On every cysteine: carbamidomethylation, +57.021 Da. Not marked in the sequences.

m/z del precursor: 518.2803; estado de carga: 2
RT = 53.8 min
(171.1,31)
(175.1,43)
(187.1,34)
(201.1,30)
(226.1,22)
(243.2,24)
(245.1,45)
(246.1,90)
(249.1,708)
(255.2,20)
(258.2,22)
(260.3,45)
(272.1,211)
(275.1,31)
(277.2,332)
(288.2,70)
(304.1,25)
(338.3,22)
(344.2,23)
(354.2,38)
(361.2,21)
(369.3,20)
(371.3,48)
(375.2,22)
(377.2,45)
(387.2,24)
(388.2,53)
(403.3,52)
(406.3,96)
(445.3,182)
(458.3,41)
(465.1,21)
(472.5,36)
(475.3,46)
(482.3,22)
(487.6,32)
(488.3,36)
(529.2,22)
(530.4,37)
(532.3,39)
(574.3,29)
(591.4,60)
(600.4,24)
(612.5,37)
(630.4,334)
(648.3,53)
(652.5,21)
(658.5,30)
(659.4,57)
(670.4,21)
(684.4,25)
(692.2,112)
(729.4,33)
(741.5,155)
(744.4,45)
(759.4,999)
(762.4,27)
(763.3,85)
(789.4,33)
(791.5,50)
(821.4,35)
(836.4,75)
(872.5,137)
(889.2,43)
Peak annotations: 275.1: y2; 445.3: y4; 630.4: y6; 759.4: y7; 872.5: y8; 277.2: b2; 406.3: b3; 591.4: b5; 648.3: b6; 574.3: b5-NH3; 744.4: b7-NH3; 249.1: a2
Assignment: YLENAGLQK (confident, 99%)
Modifications: none; Elemental formula: C46H74N12O15; Error: +6.2 ppm; Matched intensity: 57%; Backbone bonds with an ion: 6 of 8

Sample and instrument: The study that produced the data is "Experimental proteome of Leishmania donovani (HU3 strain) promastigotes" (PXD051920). Sample: Leishmania donovani. Conditions of this sample: strain: HU3; material: promastigote cells; time: mid-logarithmic growth phase; medium: RPMI with 10% fetal bovine serum and hemin. The digestion used trypsin. Instrument | LTQ Orbitrap Velos. Expect fragment mass errors of up to 0.5 m/z.